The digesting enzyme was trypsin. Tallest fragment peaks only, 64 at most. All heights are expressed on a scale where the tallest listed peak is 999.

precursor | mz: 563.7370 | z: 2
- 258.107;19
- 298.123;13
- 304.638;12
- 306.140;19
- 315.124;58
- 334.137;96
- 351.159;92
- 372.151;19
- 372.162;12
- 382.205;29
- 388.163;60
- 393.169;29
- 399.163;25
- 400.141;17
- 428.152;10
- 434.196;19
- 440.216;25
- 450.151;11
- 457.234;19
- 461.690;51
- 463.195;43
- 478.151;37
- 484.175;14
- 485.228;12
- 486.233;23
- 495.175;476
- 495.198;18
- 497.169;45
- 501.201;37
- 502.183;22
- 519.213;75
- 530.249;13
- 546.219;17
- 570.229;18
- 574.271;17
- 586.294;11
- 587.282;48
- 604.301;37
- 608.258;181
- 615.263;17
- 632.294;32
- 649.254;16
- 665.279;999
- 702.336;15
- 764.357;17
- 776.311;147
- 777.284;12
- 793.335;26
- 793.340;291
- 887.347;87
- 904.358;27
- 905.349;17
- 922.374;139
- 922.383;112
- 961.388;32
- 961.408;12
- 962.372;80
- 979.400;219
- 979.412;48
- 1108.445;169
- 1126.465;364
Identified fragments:
258.107 → internal EQ
304.638 → y4^2
306.140 → a3
315.124 → internal GEQ
334.137 → b3
461.690 → y7^2
478.151 → y3-NH3
495.175 → y3
501.201 → b5-H2O
502.183 → b5-NH3
519.213 → b5
604.301 → a6
608.258 → y4
615.263 → b6-NH3
632.294 → b6
665.279 → y5
776.311 → y6-NH3
793.340 → y6
904.358 → y7-H2O
905.349 → y7-NH3
922.383 → y7
961.388 → y8-H2O
962.372 → y8-NH3
979.412 → y8
1126.465 → p
Sequence: FGEQGIC(cam)C(cam)R, firm
Formula: C45H71N15O15S2
Monoisotopic mass: 1125.4695 Da
Intensity explained: 71%
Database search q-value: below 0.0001